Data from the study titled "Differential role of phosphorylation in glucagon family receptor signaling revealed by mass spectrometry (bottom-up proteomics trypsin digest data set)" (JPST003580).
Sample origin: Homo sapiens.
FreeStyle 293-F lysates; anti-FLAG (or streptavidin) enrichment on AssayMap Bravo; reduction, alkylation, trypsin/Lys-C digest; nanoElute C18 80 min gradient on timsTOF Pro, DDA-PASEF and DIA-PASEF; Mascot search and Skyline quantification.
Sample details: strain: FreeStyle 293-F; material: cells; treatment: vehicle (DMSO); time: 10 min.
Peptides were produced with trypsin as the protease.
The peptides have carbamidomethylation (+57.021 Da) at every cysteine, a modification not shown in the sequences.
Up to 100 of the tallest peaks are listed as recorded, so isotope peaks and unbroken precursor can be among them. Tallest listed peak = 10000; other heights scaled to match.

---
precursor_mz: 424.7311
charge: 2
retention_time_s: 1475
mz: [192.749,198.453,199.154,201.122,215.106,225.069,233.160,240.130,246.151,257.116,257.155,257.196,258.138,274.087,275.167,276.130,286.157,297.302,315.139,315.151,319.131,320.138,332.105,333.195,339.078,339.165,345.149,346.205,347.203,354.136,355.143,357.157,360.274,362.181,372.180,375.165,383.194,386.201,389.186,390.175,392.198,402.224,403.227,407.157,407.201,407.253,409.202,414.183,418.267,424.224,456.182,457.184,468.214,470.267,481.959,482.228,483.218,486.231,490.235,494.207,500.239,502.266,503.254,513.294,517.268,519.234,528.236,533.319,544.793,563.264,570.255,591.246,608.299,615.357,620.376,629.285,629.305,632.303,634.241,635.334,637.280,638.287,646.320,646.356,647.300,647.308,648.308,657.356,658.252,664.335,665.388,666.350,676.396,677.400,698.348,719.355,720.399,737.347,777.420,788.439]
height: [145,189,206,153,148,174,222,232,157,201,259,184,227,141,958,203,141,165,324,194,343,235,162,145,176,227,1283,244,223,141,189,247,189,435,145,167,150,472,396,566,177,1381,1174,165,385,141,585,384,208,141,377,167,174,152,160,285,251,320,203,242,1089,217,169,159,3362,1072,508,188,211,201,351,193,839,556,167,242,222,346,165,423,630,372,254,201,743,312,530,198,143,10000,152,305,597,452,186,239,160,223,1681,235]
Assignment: ALFNGAQK
Confidence: confident
Modifications: none | Error: -8.9 ppm | Cleavages seen: 5 of 7 | Observed mass: 847.448 Da
Identified fragments:
258.138	y(2)-NH3+
275.167	y(2)+
346.205	y(3)+
386.201	y(4)-NH3+
390.175	int FNGA
486.231	b(5)-NH3+
500.239	y(5)-NH3+
503.254	b(5)+
517.268	y(5)+
647.308	y(6)-NH3+
664.335	y(6)+
777.420	y(7)+